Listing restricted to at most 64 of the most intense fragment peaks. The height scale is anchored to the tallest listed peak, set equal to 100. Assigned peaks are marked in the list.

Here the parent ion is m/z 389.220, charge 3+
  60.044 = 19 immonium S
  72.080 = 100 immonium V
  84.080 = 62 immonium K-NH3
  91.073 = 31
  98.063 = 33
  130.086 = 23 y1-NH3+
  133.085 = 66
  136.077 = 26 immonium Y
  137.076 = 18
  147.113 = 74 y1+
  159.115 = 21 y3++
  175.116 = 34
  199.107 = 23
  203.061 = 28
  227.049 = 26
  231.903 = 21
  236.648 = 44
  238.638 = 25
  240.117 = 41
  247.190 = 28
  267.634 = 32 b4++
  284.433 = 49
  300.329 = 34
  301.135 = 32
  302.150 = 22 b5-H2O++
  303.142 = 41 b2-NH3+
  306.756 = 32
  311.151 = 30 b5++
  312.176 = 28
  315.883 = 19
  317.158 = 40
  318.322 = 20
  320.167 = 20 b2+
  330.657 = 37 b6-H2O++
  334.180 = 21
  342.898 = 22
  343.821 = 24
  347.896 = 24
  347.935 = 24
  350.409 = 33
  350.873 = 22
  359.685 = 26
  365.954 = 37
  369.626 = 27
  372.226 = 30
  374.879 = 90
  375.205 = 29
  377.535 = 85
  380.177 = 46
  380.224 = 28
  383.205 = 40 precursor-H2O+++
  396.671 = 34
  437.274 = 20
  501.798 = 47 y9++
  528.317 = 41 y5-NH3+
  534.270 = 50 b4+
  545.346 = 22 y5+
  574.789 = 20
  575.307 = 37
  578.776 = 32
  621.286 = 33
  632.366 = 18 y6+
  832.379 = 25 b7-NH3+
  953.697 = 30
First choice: YRVDSGK(+43.01)AVK
Confidence in the match: 80%

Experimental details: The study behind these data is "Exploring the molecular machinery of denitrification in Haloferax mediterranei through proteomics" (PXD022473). Source organism: Haloferax mediterranei ATCC 33500. Digestion was done with trypsin. Note that fragmentation was by CID.